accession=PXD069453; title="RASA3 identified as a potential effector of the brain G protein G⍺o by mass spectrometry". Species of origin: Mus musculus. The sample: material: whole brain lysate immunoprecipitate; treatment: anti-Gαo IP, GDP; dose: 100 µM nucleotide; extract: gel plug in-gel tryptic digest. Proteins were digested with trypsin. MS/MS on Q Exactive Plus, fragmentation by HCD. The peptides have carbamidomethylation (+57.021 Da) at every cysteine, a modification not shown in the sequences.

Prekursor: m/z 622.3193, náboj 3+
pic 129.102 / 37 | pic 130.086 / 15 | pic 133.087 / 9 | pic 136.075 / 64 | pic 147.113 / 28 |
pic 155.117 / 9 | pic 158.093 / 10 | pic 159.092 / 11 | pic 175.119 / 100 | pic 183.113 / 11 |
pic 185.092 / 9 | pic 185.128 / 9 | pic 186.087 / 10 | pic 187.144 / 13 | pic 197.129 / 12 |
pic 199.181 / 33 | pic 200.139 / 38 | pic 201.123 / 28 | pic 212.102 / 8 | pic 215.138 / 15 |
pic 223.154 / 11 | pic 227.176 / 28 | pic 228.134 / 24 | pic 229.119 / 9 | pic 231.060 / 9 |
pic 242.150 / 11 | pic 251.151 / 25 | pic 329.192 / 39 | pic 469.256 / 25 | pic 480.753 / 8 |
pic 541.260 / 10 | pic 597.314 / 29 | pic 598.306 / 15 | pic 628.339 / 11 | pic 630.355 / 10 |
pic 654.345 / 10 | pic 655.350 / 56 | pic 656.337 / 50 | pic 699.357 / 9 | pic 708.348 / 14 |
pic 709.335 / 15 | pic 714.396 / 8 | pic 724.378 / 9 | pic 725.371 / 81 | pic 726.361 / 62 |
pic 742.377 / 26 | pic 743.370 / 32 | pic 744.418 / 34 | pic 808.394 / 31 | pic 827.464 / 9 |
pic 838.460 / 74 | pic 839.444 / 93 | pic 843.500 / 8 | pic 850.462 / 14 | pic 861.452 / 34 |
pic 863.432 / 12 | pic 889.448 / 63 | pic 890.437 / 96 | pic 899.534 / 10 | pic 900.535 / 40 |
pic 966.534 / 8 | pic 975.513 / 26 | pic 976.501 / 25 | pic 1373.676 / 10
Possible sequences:
1. RAQLADSFHLQ[Deamidated]QFFR | uncertain, 40%
2. RAQ[Deamidated]LADSFHLQQFFR | outside chance, 25%
3. RAQLADSFHLQQ[Deamidated]FFR | outside chance, 20%
The fragments leave the site open.
Precursor neutral mass: 1863.936 Da
Peak labels (best match):
158.093 → y1-NH3
175.119 → y1
469.256 → y3
597.314 → y4
655.350 → b6
709.335 → y5-NH3
724.378 → b7-H2O
725.371 → b7-NH3
726.361 → y5
742.377 → b7
839.444 → y6
861.452 → a8
889.448 → b8
976.501 → y7